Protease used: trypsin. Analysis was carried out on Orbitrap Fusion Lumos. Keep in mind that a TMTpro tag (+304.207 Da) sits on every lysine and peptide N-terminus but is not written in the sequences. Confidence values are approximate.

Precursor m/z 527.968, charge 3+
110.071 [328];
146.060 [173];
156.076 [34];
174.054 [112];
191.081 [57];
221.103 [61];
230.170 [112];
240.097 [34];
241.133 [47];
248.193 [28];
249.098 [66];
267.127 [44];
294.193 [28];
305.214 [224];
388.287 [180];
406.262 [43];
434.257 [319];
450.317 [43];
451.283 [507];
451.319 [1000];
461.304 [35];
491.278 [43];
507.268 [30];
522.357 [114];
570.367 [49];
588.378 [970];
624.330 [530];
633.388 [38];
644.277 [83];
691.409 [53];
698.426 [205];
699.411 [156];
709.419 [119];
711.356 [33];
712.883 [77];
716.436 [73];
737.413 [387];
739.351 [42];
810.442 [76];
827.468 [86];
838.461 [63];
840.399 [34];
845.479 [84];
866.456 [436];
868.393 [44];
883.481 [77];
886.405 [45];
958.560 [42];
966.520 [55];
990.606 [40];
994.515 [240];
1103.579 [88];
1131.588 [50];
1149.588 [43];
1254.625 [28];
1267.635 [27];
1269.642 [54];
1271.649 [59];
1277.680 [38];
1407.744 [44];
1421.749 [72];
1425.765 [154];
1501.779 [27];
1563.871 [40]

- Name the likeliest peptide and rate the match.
    EW[+3.9949]LEQHK - 0.90

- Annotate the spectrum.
  451.319,y1
588.378,y2
716.436,y3
845.479,y4
958.560,y5
434.257,b1
624.330,b2
737.413,b3
866.456,b4
994.515,b5
570.367,y2-H2O
698.426,y3-H2O
699.411,y3-NH3
827.468,y4-H2O
406.262,a1
709.419,a3
838.461,a4
966.520,a5
110.071,H immonium
305.214,cleaved tag

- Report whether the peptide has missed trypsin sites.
  Missed cleavages: none.

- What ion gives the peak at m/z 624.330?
  You are looking at b2 at m/z 624.330, which corresponds to the first 2 residues (EW), charge 1+.

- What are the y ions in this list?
  y1, y2, y3, y4 and y5.